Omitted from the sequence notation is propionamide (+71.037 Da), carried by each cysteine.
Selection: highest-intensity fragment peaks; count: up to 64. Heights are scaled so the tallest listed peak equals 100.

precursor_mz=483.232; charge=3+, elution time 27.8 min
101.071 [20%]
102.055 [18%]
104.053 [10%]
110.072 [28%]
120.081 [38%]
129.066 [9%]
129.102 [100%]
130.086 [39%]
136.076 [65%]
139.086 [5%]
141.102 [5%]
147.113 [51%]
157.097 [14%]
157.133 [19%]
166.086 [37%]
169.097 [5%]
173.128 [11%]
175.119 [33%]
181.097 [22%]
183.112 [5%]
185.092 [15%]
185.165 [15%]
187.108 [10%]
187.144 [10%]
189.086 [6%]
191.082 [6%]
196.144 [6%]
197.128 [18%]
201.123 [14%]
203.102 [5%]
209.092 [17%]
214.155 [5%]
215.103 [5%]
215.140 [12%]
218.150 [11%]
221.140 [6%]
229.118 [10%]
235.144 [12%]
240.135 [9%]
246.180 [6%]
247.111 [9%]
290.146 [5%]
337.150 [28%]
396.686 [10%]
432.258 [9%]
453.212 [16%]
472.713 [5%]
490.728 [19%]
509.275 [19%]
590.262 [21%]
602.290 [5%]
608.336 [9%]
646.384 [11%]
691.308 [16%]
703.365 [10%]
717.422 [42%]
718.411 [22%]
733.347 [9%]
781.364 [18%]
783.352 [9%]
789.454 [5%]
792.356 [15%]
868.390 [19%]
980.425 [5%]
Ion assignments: imm(Y) (136.076); y1+ (175.119); imm(H) (110.072); b3-H2O+ (337.150); y4+ (590.262); imm(Q) (101.071); y8++ (490.728); a1+ (102.055); b2-H2O+ (209.092); y3+ (453.212); y5+ (691.308); y6+ (792.356); y6++ (396.686); y8+ (980.425); y10-H2O++ (602.290); y2+ (290.146)
Putative peptide: EPQISTTTHYN[Deamidated]R
Posterior probability: 0.99
Close rivals: none
Mods: deamidation on N11; Monoisotopic mass: 1446.6739 Da; Bond coverage: 7 of 11; Species: Homo sapiens; Precursor neutral mass: 1446.674 Da

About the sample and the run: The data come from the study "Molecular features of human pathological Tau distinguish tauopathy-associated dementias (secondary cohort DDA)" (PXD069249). The sample analysed here came from Homo sapiens. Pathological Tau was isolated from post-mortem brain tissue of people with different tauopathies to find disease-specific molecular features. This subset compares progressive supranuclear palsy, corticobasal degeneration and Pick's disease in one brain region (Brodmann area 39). Conditions of this sample: material: brain tissue, Brodmann area 39; extract: sarkosyl-insoluble fraction; clinical group: progressive supranuclear palsy. Proteolysis was carried out with trypsin. Spectra were acquired by HCD fragmentation; the instrument was Q Exactive HF.